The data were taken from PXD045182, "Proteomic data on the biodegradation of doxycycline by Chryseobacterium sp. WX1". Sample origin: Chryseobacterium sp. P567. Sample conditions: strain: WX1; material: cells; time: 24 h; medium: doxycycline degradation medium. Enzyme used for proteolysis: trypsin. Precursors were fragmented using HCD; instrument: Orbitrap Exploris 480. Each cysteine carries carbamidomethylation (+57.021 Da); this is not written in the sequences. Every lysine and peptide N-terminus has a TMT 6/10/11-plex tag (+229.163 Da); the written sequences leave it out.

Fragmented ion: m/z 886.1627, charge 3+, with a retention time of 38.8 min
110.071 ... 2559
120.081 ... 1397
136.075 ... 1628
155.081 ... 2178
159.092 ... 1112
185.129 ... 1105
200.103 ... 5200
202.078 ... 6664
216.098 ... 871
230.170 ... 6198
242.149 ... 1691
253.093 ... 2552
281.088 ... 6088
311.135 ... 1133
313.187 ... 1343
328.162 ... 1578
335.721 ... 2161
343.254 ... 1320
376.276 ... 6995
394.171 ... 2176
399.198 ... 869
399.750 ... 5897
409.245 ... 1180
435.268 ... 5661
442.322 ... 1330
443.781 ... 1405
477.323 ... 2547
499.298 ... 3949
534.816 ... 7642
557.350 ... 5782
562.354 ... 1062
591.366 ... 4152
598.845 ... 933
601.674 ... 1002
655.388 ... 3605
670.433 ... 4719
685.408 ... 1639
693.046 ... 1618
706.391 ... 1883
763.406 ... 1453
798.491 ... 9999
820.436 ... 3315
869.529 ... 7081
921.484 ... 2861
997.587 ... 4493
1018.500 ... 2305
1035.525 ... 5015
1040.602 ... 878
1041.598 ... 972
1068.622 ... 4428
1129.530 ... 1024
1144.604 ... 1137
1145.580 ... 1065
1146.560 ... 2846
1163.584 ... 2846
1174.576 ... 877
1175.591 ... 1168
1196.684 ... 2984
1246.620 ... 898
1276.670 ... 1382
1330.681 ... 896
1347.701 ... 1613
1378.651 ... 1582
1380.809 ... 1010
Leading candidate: IVDLQAQAQLALQNTNDNTK
Reliability: very strong, 99%
Could also be: none
Mods: only the fixed ones
Formula: C108[13C]8H196N30[15N]2O38
Calculated monoisotopic mass: 2655.4597 Da
Share of listed intensity explained: 57%
Bonds covered: 19 of 19
Source protein: non-specific protein-tyrosine kinase (EU348_16755, A0A411DQV5)
Precursor neutral mass: 2655.466 Da
Fragment assignments:
110.071 ... 2559 (?)
120.081 ... 1397 (?)
136.075 ... 1628 (?)
155.081 ... 2178 (?)
159.092 ... 1112 (?)
185.129 ... 1105 (int LA)
200.103 ... 5200 (int QA)
202.078 ... 6664 (?)
216.098 ... 871 (int NT)
230.170 ... 6198 (cleaved tag)
242.149 ... 1691 (int LQ)
253.093 ... 2552 (?)
281.088 ... 6088 (?)
311.135 ... 1133 (?)
313.187 ... 1343 (int LQA)
328.162 ... 1578 (int QAQ)
335.721 ... 2161 (?)
343.254 ... 1320 (b1)
376.276 ... 6995 (y1)
394.171 ... 2176 (?)
399.198 ... 869 (int QAQA)
399.750 ... 5897 (?)
409.245 ... 1180 (?)
435.268 ... 5661 (?)
442.322 ... 1330 (b2)
443.781 ... 1405 (?)
477.323 ... 2547 (y2)
499.298 ... 3949 (?)
534.816 ... 7642 (?)
557.350 ... 5782 (b3)
562.354 ... 1062 (?)
591.366 ... 4152 (y3)
598.845 ... 933 (?)
601.674 ... 1002 (?)
655.388 ... 3605 (?)
670.433 ... 4719 (b4)
685.408 ... 1639 (?)
693.046 ... 1618 (?)
706.391 ... 1883 (y4)
763.406 ... 1453 (?)
798.491 ... 9999 (b5)
820.436 ... 3315 (y5)
869.529 ... 7081 (b6)
921.484 ... 2861 (y6)
997.587 ... 4493 (b7)
1018.500 ... 2305 (y7-NH3)
1035.525 ... 5015 (y7)
1040.602 ... 878 (?)
1041.598 ... 972 (?)
1068.622 ... 4428 (b8)
1129.530 ... 1024 (?)
1144.604 ... 1137 (?)
1145.580 ... 1065 (y8-H2O)
1146.560 ... 2846 (y8-NH3)
1163.584 ... 2846 (y8)
1174.576 ... 877 (?)
1175.591 ... 1168 (?)
1196.684 ... 2984 (b9)
1246.620 ... 898 (?)
1276.670 ... 1382 (y9)
1330.681 ... 896 (y10-NH3)
1347.701 ... 1613 (y10)
1378.651 ... 1582 (?)
1380.809 ... 1010 (b11)